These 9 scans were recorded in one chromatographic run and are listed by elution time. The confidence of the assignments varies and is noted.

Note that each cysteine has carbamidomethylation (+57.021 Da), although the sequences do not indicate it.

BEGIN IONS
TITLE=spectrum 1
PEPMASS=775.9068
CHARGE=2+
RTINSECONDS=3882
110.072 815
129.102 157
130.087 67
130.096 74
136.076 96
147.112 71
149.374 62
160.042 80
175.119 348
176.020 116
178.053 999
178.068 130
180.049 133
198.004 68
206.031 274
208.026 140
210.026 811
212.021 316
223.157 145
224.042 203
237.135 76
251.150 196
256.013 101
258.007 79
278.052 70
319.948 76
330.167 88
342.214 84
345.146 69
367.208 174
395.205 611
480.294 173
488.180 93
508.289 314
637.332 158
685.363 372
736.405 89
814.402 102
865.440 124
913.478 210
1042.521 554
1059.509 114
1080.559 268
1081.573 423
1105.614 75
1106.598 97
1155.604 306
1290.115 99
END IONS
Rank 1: TGVHIEVEPTNPTR via the M+1 peak 0.90
Modified residues: none; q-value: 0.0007; From protein: Nudix hydrolase domain-containing protein (LtaPh_3226300, A0A640KVK5); Protein's organism: Leishmania tarentolae; Precursor neutral mass: 1549.799 Da (M+1 peak)
Fragment matches: y1 +R at 175.119, y6 at 685.363, y7 +E at 814.402, y8 +V at 913.478, y9 +E at 1042.521, y10 +I at 1155.604, b4 at 395.205, b5 +I at 508.289, b6 +E at 637.332, b7 +V at 736.405, b8 +E at 865.440, a4 at 367.208, a5 at 480.294, H immonium at 110.072

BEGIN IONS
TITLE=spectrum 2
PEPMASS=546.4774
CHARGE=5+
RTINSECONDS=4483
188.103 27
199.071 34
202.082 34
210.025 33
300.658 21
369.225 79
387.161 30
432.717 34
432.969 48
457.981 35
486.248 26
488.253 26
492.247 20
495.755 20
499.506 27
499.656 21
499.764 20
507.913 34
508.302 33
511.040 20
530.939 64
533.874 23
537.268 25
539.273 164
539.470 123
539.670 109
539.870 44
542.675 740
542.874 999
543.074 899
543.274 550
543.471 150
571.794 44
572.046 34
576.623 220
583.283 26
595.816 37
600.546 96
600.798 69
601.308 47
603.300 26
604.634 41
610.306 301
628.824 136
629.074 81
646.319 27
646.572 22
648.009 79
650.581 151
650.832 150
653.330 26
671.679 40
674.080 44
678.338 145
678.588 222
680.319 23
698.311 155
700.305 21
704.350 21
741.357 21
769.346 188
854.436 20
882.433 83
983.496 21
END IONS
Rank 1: QSLDRDALTHERDISSSYQRPPR via the M+1 peak 0.98
Modified residues: none; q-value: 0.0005; From protein: tRNA/rRNA methyltransferase SpoU type domain-containing protein (LtaPh_3529100, A0A640KZ34); Protein's organism: Leishmania tarentolae; Precursor neutral mass: 2727.351 Da (M+1 peak)
Fragment matches: y3 +PPR at 369.225, y8^2 at 495.755, y9^2 +S at 539.273, y10^2 +I at 595.816, y11^2 +D at 653.330, y13^3 +ER at 530.939, y14^3 +H at 576.623, y15^3 +T at 610.306, y17^3 +AL at 671.679, b5^2 at 300.658, y4-NH3 at 508.302, b2-NH3 at 199.071, b5-NH3 at 583.283, b6-NH3 at 698.311, b7-NH3 at 769.346, b8-NH3 at 882.433, b9-NH3^2 at 492.247, a2 at 188.103, precursor-H2O^5 at 542.675, precursor-NH3^5 at 542.874, int DRD at 387.161, precursor-NH3^5 iso1 at 543.074, precursor-NH3^5 iso2 at 543.274, precursor-NH3^5 iso3 at 543.471

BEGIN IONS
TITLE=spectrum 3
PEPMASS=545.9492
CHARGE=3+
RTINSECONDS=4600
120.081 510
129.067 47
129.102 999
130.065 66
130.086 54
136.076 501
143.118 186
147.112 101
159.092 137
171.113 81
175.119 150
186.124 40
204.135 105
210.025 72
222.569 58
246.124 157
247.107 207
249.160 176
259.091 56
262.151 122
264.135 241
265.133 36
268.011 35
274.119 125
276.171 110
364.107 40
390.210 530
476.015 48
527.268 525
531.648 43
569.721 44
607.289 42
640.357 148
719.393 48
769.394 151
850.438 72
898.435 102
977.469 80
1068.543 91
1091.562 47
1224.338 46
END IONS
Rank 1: QYFKGLEELHQSR via the M+1 peak 0.99
Modified residues: none; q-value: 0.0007; From protein: Mitochondrial ribosomal protein S18 (LtaPh_3623400, A0A640KWC9); Protein's organism: Leishmania tarentolae; Precursor neutral mass: 1634.826 Da (M+1 peak)
Fragment matches: y1 +R at 175.119, y2 +S at 262.151, y3 +Q at 390.210, y4 +H at 527.268, y4^2 at 264.135, y5 +L at 640.357, y6 +E at 769.394, y7 +E at 898.435, y9 +GL at 1068.543, b2-H2O at 274.119, b5-NH3 at 607.289, b6-H2O at 719.393, b8-H2O at 977.469, int GL-CO at 143.118, int GL at 171.113, int KG at 186.124, int EE at 259.091, int FK at 276.171, F immonium at 120.081, Y immonium at 136.076

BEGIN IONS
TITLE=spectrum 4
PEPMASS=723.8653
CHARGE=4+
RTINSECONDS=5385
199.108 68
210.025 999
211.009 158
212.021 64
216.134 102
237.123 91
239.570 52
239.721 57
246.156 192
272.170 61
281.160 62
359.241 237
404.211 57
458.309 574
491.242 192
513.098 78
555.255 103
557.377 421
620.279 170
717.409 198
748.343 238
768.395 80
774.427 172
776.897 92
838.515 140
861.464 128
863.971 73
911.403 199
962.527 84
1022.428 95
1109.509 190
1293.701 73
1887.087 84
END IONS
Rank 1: STSKSPNILRLPANTSDPTYQENMAR via the M+1 peak 0.90
Modified residues: none; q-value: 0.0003; From protein: 3-methylcrotonoyl-coA carboxylase beta subunit, putative (LtaPh_1106200, A0A640KGP9); Protein's organism: Leishmania tarentolae; Precursor neutral mass: 2891.432 Da (M+1 peak)
Fragment matches: y2 +AR at 246.156, y5 +ENM at 620.279, y6 +Q at 748.343, y7 +Y at 911.403, y9 +PT at 1109.509, y9^2 at 555.255, b4 at 404.211, b5 +S at 491.242, b5-H2O^2 at 237.123

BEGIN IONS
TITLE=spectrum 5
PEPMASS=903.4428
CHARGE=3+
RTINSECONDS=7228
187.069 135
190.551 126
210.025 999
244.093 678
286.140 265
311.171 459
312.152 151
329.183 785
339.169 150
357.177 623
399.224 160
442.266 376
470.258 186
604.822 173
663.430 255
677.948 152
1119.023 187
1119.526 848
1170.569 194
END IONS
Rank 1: ADGLLPEDYVYEDRVYDRTAAFK via the M+2 peak 0.60 / none of these 0.40
Precursor neutral mass: 2707.307 Da (M+2 peak)
Fragment matches: y18^2 at 1119.023, b2 +AD at 187.069, b3 +G at 244.093, b4 +L at 357.177, b5 +L at 470.258, y10-H2O^2 at 604.822, b4-H2O at 339.169, a5 at 442.266, int DGL at 286.140, int DGLL at 399.224, y18^2 iso1 at 1119.526

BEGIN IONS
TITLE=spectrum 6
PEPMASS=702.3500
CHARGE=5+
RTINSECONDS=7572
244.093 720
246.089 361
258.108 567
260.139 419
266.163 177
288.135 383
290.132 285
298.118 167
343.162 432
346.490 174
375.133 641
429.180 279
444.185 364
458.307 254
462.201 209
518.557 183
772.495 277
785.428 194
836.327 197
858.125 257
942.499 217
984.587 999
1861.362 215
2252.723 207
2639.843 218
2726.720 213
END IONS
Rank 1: SSTWMNEVPETRYDQLYGINHPDVSKIGIR via the M+2 peak 0.35 / SSTWMNEVPETRYDQLYGIN(+0.98)HPDVSKIGIR via the M+1 peak 0.25 / none of these 0.40
Precursor neutral mass: 3506.714 Da (M+2 peak)
Fragment matches (first sequence): y4 at 458.307, y7 +VSK at 772.495, y9 +PD at 984.587, b4 at 462.201, b7 +MNE at 836.327, b3-H2O at 258.108, b4-H2O at 444.185, int NEV at 343.162, int MNE at 375.133

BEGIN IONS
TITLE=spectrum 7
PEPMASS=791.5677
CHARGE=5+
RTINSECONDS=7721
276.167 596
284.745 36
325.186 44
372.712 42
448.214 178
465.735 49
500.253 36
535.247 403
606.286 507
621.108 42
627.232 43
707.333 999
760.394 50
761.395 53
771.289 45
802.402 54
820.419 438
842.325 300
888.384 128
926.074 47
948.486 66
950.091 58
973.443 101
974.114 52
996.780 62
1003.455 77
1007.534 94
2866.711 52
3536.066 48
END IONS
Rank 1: HSDAESSGAPKQNAFGFMDADRLDDLAASQLTASGDTR via the M+1 peak 0.90
Modified residues: none; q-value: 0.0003; From protein: Trichohyalin (LtaPh_2210000, A0A640KG94); Protein's organism: Leishmania tarentolae; Precursor neutral mass: 3952.802 Da (M+1 peak)
Fragment matches: y2 +TR at 276.167, y4 +GD at 448.214, y5 +S at 535.247, y6 +A at 606.286, y7 +T at 707.333, y8 +L at 820.419, y9 +Q at 948.486, b6 at 627.232, b8 +SG at 771.289, b9 +A at 842.325, b25^3 at 888.384, b26^3 +L at 926.074, b28^3 +AA at 973.443, y8-H2O at 802.402, y9-H2O^2 at 465.735

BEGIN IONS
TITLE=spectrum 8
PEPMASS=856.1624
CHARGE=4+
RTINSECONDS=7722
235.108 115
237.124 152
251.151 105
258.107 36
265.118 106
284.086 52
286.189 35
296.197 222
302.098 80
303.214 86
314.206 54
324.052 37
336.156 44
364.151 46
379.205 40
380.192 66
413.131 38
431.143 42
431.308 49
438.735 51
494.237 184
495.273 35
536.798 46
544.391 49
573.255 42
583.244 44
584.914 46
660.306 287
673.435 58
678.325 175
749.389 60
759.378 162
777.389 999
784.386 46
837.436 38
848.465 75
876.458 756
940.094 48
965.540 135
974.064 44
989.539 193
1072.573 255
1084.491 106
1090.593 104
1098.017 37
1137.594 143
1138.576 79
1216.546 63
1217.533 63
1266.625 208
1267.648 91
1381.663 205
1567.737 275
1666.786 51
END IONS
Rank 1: HLQDPSVVLTYAEGDEVWDEGDYEELKRK via the M+1 peak 0.99
Modified residues: none; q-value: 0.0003; From protein: Fungal lipase-type domain-containing protein (LtaPh_3521900, A0A640KYU5); Protein's organism: Leishmania tarentolae; Precursor neutral mass: 3420.620 Da (M+1 peak)
Fragment matches: y2 +RK at 303.214, y3 +K at 431.308, y4 +L at 544.391, y5 +E at 673.435, y7 +YE at 965.540, y9 +GD at 1137.594, y10 +E at 1266.625, y11 +D at 1381.663, y12 +W at 1567.737, y13 +V at 1666.786, y18^2 at 1084.491, y20^2 +TY at 1216.546, b2 +HL at 251.151, b3 +Q at 379.205, b4 +D at 494.237, b6 +PS at 678.325, b7 +V at 777.389, b8 +V at 876.458, b8^2 at 438.735, b9 +L at 989.539, b9^2 at 495.273, b10 +T at 1090.593, y2-NH3 at 286.189, b6-H2O at 660.306, b7-H2O at 759.378, b7-H2O^2 at 380.192, b10-H2O at 1072.573, b10-H2O^2 at 536.798, a7 at 749.389, a8 at 848.465, int YA at 235.108, int TY-CO at 237.124, int AEG at 258.107, int TY at 265.118, int EGD-H2O at 284.086, int VLT-H2O at 296.197, int EGD at 302.098, int VLT at 314.206, int TYA at 336.156, int YAE at 364.151, int EGDE at 431.143

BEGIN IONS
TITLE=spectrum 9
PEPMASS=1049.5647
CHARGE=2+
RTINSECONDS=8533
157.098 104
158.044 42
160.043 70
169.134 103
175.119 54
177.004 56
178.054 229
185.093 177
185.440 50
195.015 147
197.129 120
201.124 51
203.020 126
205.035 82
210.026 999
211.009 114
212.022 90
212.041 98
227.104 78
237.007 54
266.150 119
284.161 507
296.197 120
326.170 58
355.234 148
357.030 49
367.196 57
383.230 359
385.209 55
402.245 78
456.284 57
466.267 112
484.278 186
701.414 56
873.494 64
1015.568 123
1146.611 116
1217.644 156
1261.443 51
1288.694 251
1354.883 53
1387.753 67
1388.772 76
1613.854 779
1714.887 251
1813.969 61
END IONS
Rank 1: SPVVTPEVAAMAATAWLLNR via the M+1 peak 0.99
Modified residues: none; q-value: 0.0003; From protein: Methylcrotonoyl-coa carboxylase biotinylated subunitprotein-like protein (LtaPh_3136200, A0A640KPA4); Protein's organism: Leishmania tarentolae; Precursor neutral mass: 2097.115 Da (M+1 peak)
Fragment matches: y1 +R at 175.119, y3 +LN at 402.245, y5 +WL at 701.414, y7 +TA at 873.494, y9 +AA at 1015.568, y10 +M at 1146.611, y11 +A at 1217.644, y12 +A at 1288.694, y13 +V at 1387.753, y15 +PE at 1613.854, y16 +T at 1714.887, y17 +V at 1813.969, b2 +SP at 185.093, b3 +V at 284.161, b4 +V at 383.230, b5 +T at 484.278, b3-H2O at 266.150, b5-H2O at 466.267, a2 at 157.098, a4 at 355.234, a5 at 456.284, int PV-CO at 169.134, int PV at 197.129, int VT at 201.124, int PE at 227.104, int PVV at 296.197, int PEV at 326.170

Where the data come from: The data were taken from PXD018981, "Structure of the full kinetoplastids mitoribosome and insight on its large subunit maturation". Organisms in this study: Leishmania tarentolae and Trypanosoma cruzi cruzi. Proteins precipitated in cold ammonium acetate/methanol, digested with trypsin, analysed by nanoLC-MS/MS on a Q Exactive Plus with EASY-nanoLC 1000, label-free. Digestion was done with trypsin. The fragments were produced by HCD.